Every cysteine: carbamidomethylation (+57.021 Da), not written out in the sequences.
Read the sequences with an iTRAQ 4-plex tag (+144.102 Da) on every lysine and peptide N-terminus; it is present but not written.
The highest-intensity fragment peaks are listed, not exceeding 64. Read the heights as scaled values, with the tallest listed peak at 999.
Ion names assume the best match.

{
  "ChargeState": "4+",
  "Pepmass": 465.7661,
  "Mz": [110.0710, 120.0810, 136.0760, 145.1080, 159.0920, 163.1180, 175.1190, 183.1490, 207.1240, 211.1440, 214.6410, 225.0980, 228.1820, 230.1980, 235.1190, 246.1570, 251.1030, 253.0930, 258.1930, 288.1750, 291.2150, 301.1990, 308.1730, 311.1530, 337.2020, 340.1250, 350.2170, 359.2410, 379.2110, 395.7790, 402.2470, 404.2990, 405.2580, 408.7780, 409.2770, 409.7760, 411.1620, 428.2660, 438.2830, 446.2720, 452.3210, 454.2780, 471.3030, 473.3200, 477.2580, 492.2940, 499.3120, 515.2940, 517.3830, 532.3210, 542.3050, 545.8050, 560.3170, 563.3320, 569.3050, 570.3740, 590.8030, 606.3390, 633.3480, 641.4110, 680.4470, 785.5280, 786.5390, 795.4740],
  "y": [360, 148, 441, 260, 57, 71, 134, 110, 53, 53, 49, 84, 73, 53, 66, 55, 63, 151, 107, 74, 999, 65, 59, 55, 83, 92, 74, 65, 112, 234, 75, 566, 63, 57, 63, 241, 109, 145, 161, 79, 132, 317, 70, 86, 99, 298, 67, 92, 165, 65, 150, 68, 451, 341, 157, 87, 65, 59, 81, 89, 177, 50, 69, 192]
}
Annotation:
* 110.0710 = immonium H
* 136.0760 = immonium Y
* 145.1080 = intact tag
* 183.1490 = int. PL-CO
* 211.1440 = int. PL
* 225.0980 = int. SH
* 230.1980 = a1
* 253.0930 = int. HD
* 258.1930 = b1
* 291.2150 = y1
* 340.1250 = int. SHD
* 359.2410 = b2
* 404.2990 = y2
* 411.1620 = int. ASHD
* 428.2660 = b3-H2O
* 446.2720 = b3
* 517.3830 = y3
* 532.3210 = a4
* 542.3050 = b4-H2O
* 545.8050 = y8(2+)
* 560.3170 = b4
* 590.8030 = b10(2+)
* 680.4470 = y4
* 795.4740 = y5
Interpretation: LTSNPLASHDYILK
Confidence in the match: 0.99
Formula: C79[13C]6H138N20[15N]2O24
Monoisotopic mass: 1859.0396 Da
Backbone bonds with an ion: 10 of 13
From protein: Endoplasmic reticulum-Golgi intermediate compartment protein 1 (Ergic1, Q9DC16)
Protein positions: 177-190
Observed mass: 1859.035 Da
Order not fixed by the main ion series: P5-L6, A7-H9

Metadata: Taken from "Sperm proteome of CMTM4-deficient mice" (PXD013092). Species sampled: Mus musculus. The sample: material: sperm; itraq mix: Cmtm4 knockout and wild type. Protease used: trypsin. Instrument = Q Exactive.